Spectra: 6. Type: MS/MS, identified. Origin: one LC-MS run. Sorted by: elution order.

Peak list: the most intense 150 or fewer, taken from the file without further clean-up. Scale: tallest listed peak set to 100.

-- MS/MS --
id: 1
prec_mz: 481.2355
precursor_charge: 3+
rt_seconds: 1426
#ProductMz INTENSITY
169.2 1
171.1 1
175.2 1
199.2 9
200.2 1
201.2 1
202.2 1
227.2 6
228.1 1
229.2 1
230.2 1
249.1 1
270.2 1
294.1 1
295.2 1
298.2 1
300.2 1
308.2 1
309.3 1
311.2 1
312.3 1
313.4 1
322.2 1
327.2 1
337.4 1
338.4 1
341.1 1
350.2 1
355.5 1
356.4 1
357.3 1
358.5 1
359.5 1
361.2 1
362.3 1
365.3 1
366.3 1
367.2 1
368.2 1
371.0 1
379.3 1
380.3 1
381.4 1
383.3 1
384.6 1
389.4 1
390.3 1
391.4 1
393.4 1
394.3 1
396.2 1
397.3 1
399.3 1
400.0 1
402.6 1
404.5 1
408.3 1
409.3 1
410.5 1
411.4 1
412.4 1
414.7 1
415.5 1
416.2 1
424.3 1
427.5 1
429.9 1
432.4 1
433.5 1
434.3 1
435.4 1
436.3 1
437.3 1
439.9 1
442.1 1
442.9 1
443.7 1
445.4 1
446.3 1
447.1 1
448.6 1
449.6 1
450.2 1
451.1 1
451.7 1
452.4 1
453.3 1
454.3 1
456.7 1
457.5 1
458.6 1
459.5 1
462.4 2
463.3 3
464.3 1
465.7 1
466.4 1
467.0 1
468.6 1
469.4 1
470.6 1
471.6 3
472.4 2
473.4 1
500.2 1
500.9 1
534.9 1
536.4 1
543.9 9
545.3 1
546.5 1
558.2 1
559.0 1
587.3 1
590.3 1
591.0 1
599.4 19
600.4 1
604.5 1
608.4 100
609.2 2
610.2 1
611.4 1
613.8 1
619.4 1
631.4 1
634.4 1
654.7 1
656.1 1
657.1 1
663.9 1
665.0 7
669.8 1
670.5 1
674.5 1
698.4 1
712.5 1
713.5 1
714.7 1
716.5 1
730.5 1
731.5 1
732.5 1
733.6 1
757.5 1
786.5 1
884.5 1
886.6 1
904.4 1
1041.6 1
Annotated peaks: 543.9 = y10²⁺; 608.4 = y11²⁺ +E; 665.0 = y12²⁺ +I; 227.2 = b2 +LI; 599.4 = y11-H2O²⁺; 471.6 = b9-H2O²⁺; 199.2 = a2
Peptide call: LIESDGDTEAVHR (confidence 90%)

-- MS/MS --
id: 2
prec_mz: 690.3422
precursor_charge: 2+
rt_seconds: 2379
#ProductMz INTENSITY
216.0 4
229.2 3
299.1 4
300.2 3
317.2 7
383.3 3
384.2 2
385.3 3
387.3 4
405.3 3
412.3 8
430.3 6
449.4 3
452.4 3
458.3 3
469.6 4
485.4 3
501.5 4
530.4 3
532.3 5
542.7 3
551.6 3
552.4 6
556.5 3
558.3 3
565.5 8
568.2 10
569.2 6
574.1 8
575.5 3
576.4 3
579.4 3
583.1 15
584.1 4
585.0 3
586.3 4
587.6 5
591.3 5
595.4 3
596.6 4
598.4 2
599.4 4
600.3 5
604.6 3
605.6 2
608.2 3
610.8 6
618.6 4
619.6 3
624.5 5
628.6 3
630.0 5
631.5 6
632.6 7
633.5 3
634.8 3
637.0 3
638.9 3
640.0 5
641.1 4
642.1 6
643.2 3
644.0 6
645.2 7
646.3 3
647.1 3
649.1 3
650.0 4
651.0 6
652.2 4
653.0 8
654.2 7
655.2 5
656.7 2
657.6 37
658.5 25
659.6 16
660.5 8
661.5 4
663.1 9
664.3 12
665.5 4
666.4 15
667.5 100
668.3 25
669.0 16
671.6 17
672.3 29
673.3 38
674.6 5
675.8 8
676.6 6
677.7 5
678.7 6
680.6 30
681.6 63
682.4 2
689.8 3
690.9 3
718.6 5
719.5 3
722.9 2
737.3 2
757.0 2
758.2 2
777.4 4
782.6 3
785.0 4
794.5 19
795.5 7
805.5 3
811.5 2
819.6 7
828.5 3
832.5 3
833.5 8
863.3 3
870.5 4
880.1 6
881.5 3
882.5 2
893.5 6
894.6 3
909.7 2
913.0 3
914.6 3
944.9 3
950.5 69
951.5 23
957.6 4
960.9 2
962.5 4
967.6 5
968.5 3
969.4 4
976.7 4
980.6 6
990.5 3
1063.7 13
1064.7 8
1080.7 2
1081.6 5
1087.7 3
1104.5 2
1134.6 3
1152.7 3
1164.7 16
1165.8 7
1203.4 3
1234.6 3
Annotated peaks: 405.3 = y3 +EEK; 552.4 = y4 +F; 666.4 = y5 +N; 794.5 = y6 +Q; 893.5 = y7 +V; 950.5 = y8 +G; 1063.7 = y9 +I; 1164.7 = y10 +T; 583.1 = y10²⁺; 317.2 = b3 +TNT; 430.3 = b4 +I; 828.5 = b8; 387.3 = y3-H2O; 412.3 = b4-H2O; 957.6 = b9-H2O; 681.6 = p-H2O²⁺; 795.5 = y6+i; 894.6 = y7+i; 951.5 = y8+i; 1064.7 = y9+i; 1165.8 = y10+i
Peptide call: TNTIGVQNFEEK (confidence 99%)

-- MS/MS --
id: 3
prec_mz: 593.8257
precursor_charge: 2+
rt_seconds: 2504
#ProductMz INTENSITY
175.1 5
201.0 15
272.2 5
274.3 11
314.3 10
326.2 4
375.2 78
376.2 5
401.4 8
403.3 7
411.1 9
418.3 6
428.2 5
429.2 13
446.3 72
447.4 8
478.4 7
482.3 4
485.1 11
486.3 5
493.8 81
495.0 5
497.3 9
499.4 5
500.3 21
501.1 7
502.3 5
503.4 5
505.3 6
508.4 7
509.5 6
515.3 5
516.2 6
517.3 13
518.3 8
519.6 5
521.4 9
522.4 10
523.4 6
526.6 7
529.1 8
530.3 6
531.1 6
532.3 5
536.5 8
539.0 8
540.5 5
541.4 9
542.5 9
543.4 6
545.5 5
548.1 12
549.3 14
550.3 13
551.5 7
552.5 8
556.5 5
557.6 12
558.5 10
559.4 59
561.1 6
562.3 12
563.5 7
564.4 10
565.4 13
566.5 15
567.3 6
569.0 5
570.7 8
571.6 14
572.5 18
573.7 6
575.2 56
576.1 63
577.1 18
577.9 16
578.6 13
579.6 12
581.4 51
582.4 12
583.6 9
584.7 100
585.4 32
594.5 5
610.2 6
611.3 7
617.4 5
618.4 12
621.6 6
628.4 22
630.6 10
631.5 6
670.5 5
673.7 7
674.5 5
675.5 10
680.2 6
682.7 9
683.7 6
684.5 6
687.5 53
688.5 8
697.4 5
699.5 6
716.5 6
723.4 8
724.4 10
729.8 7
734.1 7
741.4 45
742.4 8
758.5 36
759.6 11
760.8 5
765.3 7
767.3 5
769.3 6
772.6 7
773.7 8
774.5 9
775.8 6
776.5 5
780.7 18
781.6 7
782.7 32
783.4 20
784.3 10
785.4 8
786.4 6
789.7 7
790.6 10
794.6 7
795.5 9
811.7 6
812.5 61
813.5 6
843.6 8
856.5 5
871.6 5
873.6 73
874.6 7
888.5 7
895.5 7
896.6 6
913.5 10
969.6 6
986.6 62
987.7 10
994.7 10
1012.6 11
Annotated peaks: 175.1 = y1 +R; 274.3 = y2 +V; 375.2 = y3 +T; 446.3 = y4 +A; 559.4 = y5 +L; 687.5 = y6 +Q; 758.5 = y7 +A; 873.6 = y8 +D; 986.6 = y9 +L; 493.8 = y9²⁺; 201.0 = b2 +AE; 314.3 = b3 +L; 429.2 = b4 +D; 500.3 = b5 +A; 628.4 = b6 +Q; 741.4 = b7 +L; 812.5 = b8 +A; 913.5 = b9 +T; 1012.6 = b10 +V; 541.4 = y5-H2O; 856.5 = y8-NH3; 969.6 = y9-NH3; 482.3 = b5-H2O; 611.3 = b6-NH3; 723.4 = b7-H2O; 724.4 = b7-NH3; 895.5 = b9-H2O; 584.7 = p-H2O²⁺; 376.2 = y3+i; 447.4 = y4+i; 688.5 = y6+i; 742.4 = b7+i; 759.6 = y7+i; 813.5 = b8+i; 874.6 = y8+i; 987.7 = y9+i
Peptide call: AELDAQLATVR (confidence 99%)

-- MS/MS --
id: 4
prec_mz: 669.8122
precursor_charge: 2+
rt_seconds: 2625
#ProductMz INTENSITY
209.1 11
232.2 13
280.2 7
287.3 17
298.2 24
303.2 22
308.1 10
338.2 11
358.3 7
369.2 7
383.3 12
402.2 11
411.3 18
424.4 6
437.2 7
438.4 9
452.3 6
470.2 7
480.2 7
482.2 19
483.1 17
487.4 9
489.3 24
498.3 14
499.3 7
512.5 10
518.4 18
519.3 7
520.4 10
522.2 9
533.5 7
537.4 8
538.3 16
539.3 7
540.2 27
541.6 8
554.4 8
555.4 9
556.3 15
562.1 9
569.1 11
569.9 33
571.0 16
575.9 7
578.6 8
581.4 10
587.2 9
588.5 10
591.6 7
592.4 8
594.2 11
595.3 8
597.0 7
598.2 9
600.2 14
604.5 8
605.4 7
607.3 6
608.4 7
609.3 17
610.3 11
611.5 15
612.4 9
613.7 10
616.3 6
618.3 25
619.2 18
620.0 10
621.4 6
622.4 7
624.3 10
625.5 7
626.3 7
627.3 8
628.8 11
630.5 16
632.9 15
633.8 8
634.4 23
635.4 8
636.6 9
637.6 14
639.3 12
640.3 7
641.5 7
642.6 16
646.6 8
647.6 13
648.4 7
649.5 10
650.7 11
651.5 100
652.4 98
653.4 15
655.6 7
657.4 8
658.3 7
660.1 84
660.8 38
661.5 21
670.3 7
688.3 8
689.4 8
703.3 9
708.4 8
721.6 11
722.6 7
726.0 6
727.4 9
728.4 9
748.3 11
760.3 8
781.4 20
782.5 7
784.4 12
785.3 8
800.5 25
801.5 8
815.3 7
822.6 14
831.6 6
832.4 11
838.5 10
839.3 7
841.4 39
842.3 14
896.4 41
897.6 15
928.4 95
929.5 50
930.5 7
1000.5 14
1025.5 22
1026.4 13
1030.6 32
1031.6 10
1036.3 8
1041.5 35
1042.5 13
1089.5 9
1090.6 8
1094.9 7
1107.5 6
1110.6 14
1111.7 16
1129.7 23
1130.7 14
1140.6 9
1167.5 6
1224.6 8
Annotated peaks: 232.2 = y2 +GR; 303.2 = y3 +A; 402.2 = y4 +V; 489.3 = y5 +S; 618.3 = y6 +E; 781.4 = y7 +Y; 896.4 = y8 +D; 1025.5 = y9 +E; 569.9 = y10²⁺ +L; 1107.5 = b10; 540.2 = b5-H2O; 703.3 = b6-H2O; 1089.5 = b10-H2O; 660.8 = p-H2O²⁺; 782.5 = y7+i; 897.6 = y8+i; 1026.4 = y9+i
Peptide call: EALEDYESVAGR (confidence 90%)

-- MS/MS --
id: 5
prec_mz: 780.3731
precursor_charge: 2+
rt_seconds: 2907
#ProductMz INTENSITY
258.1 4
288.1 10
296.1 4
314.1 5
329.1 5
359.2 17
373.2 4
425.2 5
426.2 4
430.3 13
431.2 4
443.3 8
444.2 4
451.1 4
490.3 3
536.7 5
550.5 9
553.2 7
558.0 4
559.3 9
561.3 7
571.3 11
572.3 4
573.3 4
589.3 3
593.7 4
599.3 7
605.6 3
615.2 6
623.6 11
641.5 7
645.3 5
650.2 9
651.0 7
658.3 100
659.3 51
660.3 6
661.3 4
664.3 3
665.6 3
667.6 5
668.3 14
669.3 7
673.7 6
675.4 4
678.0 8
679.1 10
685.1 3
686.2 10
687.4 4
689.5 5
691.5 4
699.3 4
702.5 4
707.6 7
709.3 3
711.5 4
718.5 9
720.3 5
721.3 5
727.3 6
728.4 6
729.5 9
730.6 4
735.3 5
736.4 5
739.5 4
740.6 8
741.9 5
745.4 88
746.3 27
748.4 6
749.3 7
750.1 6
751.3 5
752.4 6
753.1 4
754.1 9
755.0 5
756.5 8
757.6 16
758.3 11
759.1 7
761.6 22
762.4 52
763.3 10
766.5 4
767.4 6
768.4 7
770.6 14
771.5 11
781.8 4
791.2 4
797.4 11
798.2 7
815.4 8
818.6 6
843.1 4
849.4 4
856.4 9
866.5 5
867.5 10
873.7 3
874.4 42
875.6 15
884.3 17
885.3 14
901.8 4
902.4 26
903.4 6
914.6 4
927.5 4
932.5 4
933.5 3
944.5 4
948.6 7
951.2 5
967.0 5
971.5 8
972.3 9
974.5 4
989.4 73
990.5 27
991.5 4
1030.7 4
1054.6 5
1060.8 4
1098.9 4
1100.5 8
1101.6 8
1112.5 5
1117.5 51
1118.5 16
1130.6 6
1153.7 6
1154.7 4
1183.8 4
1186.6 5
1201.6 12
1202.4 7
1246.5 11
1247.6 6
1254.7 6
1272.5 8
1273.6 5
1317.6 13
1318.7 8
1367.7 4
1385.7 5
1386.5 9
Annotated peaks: 288.1 = y2 +LR; 359.2 = y3 +A; 430.3 = y4 +A; 561.3 = y5 +M; 658.3 = y6 +P; 745.4 = y7 +S; 874.4 = y8 +E; 989.4 = y9 +D; 1117.5 = y10 +Q; 559.3 = y10²⁺; 1246.5 = y11 +E; 1317.6 = y12 +A; 314.1 = b3 +ELA; 571.3 = b5 +EQ; 686.2 = b6 +D; 815.4 = b7 +E; 902.4 = b8 +S; 1201.6 = b11 +PMA; 1272.5 = b12 +A; 1385.7 = b13 +L; 856.4 = y8-H2O; 1100.5 = y10-NH3; 296.1 = b3-H2O; 425.2 = b4-H2O; 553.2 = b5-H2O; 668.3 = b6-H2O; 797.4 = b7-H2O; 884.3 = b8-H2O; 1112.5 = b10-H2O; 431.2 = y4+i; 572.3 = b5+i; 659.3 = y6+i; 746.3 = y7+i; 875.6 = y8+i; 903.4 = b8+i; 990.5 = y9+i; 1118.5 = y10+i; 1202.4 = b11+i; 1247.6 = y11+i; 1273.6 = b12+i; 1318.7 = y12+i
Peptide call: ELAEQDESPMAALR (confidence 99%)

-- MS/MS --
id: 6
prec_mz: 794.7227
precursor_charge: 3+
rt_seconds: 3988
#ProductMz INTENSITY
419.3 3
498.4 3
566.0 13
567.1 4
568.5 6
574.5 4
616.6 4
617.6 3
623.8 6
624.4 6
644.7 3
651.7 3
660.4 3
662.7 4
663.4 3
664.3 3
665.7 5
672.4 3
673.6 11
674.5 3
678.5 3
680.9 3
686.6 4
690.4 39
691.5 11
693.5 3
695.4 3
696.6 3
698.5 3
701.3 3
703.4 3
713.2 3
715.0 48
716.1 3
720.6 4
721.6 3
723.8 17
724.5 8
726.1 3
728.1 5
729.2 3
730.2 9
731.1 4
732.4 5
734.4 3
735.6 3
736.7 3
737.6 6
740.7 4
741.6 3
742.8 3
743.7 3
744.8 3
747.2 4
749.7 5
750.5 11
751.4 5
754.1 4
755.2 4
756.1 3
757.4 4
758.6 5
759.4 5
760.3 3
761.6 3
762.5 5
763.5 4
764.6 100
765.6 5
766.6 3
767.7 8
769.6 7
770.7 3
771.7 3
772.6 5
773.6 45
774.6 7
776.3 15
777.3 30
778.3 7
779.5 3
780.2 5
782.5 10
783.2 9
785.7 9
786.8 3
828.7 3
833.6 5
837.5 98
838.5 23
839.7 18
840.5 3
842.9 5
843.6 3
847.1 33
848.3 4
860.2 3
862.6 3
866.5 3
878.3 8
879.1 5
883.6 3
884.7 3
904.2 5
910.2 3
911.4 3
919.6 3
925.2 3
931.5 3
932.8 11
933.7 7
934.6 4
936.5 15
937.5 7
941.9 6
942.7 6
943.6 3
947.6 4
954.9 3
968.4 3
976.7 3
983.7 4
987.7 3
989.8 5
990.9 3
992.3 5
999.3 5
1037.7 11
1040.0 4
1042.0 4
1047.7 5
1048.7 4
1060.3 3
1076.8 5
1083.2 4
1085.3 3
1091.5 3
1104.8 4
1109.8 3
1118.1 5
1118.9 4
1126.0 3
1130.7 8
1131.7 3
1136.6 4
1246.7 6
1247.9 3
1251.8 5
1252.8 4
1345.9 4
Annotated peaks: 690.4 = y6; 837.5 = y7 +F; 936.5 = y8 +V; 1037.7 = y9 +T; 1136.6 = y10 +V; 1246.7 = b13; 1345.9 = b14 +V; 673.6 = b14²⁺; 773.6 = b16²⁺ +TV; 847.1 = b17²⁺ +F; 715.0 = b15-H2O²⁺; 764.6 = b16-H2O²⁺; 723.8 = b15²⁺ or y20³⁺; 691.5 = y6+i; 838.5 = y7+i; 937.5 = y8+i
Peptide call: AAAGDLDLPHDAVVTVFPDSSER (confidence 99%)

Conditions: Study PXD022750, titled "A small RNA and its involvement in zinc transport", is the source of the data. Source organism: Haloferax volcanii. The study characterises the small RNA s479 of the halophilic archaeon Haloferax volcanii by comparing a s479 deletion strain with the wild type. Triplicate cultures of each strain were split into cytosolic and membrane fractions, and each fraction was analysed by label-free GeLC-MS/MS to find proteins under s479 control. Experimental condition: strain: H66; genotype: wild type; material: cells; extract: cytosolic fraction; medium: Hv-Ca medium with uracil; time: exponential phase (OD650 0.6-0.74). Protease: trypsin. Spectra from LTQ Orbitrap Velos, fragmentation method CID. Fragment masses are of low resolution, good to about 0.5 m/z.